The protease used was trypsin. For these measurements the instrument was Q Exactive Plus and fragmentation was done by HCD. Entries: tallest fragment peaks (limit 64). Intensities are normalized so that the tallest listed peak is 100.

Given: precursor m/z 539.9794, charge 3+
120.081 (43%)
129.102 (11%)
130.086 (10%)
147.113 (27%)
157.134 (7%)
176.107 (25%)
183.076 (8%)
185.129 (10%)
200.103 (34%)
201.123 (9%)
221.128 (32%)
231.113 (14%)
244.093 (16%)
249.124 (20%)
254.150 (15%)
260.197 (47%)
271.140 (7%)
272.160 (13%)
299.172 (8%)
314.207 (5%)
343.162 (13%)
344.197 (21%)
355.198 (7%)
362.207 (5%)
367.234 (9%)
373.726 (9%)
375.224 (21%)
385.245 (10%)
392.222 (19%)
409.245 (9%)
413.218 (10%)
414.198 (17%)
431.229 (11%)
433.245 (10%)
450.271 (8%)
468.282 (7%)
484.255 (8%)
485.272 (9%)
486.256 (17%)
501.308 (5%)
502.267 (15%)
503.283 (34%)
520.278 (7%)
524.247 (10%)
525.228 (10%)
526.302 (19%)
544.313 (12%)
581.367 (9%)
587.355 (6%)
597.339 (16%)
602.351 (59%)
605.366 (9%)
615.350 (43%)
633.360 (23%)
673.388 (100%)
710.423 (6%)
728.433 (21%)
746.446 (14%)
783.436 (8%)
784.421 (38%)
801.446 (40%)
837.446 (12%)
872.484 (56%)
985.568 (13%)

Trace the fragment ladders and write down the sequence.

The precursor ion at m/z 539.9794 carries charge 3+, so its neutral mass is 1616.916 Da.

y series | from C-terminus | start H2O + H+ (19.018):
y1 147.113: +128.095 = K
y2 260.197: +113.084 = L/I
y3 375.224: +115.027 = D
y4 503.283: +128.059 = Q
y5 602.351: +99.068 = V
y6 673.388: +71.037 = A
y7 801.446: +128.058 = Q
y8 872.484: +71.038 = A
y9 985.568: +113.084 = L/I
Difference between MH+ and the last y ion: 632.36 = residues left unassigned

Stepping through the b ions from the N-terminus, beginning from a proton (1.007):
b2 249.124: +248.117 = perhaps F + T (order unknown)
b3 362.207: +113.083 = L/I
b4 433.245: +71.038 = A
b5 520.278: +87.033 = S
b6 633.360: +113.082 = L/I
b7 746.446: +113.086 = L/I

Together the steps give [248.117]LASLLAQAVQDLK, with each open stretch written as its mass. L stands for leucine or isoleucine, which have the same mass.

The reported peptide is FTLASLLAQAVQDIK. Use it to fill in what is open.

FT accounts for the 248.117 gap (calc. 248.116).
Peptide mass: 1616.914 Da (calculated).

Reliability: very strong, 99%
Fragment assignments: {"120.081": "immonium F", "129.102": "y1-H2O", "130.086": "y1-NH3", "147.113": "y1", "157.134": "LA-CO internal", "185.129": "LA internal", "200.103": "AQ internal", "201.123": "SL internal", "221.128": "a2", "231.113": "b2-H2O", "244.093": "QD internal", "249.124": "b2", "254.150": "LAS-H2O internal", "260.197": "y2", "271.140": "AQA internal", "272.160": "LAS internal", "299.172": "QAV internal", "314.207": "SLL internal", "343.162": "VQD internal", "344.197": "b3-H2O", "362.207": "b3", "375.224": "y3", "385.245": "LASL internal", "392.222": "y7-H2O²⁺", "414.198": "AVQD internal", "433.245": "b4", "485.272": "y4-H2O", "486.256": "y4-NH3", "502.267": "b5-H2O", "503.283": "y4", "520.278": "b5", "602.351": "y5", "605.366": "a6", "615.350": "b6-H2O", "633.360": "b6", "673.388": "y6", "728.433": "b7-H2O", "746.446": "b7", "783.436": "y7-H2O", "784.421": "y7-NH3", "801.446": "y7", "872.484": "y8", "985.568": "y9"}